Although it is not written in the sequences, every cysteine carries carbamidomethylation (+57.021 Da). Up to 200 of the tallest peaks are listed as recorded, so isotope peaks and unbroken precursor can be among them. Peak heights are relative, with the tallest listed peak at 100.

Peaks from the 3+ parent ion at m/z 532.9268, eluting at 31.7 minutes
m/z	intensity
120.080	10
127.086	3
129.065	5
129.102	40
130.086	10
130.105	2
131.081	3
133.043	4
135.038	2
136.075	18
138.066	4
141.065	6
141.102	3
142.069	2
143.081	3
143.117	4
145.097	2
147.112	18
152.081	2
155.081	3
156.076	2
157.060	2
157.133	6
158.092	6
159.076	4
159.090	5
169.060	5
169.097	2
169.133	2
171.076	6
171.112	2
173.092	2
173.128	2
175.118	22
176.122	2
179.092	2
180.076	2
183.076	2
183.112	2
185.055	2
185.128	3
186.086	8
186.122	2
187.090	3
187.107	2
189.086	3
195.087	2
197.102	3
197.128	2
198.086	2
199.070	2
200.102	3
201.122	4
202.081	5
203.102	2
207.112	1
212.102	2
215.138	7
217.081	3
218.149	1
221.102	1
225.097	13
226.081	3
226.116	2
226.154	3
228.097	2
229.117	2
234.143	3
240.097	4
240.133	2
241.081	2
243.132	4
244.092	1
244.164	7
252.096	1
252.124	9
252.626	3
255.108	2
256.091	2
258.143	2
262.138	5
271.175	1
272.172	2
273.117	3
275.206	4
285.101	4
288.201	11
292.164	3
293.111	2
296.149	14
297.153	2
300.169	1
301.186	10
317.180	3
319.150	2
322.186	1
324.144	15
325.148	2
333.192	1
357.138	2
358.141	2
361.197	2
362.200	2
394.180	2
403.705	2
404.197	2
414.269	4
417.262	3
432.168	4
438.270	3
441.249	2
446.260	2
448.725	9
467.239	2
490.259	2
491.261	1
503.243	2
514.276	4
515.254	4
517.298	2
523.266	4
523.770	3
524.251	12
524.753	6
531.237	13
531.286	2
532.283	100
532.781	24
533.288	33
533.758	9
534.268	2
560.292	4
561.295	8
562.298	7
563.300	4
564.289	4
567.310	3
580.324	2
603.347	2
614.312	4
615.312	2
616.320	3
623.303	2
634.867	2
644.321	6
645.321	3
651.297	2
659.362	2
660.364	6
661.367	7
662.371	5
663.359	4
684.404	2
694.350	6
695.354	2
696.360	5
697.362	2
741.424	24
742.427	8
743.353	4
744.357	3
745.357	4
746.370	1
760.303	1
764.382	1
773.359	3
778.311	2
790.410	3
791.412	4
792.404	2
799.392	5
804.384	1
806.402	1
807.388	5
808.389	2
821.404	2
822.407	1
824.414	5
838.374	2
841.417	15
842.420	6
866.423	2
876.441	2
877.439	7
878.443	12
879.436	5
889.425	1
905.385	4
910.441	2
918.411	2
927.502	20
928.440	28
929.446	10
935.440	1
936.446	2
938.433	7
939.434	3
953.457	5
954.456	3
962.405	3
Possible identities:
#1 HM[+15.9949]FVLEQEEYKK: 0.98
Mods: oxidation on M2
Mass error: -4.3 ppm
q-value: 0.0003
Interpreted peaks:
F immonium	120.080
y1-H2O	129.102
y1-NH3	130.086
y1-H2O 13C	130.105
Y immonium	136.075
y1	147.112
b2-CH4SO	221.102
y2	275.206
b2	285.101
y6-H2O^2	403.705
y6-NH3^2	404.197
b3	432.168
y3	438.270
b4-CH4SO	467.239
a4	503.243
b4	531.237
y4	567.310
b5-CH4SO	580.324
b5	644.321
b5 13C	645.321
y5	696.360
y5 13C	697.362
b6	773.359
y6-H2O	806.402
y6-NH3	807.388
y6-NH3 13C	808.389
y6	824.414
y7-H2O	935.440
y7-H2O 13C	936.446
y7	953.457
y7 13C	954.456

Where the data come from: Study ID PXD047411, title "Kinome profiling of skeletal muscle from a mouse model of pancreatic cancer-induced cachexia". Sample organism: Mus musculus. The enzyme used for digestion was trypsin. Instrument = Q Exactive HF; fragmentation = HCD.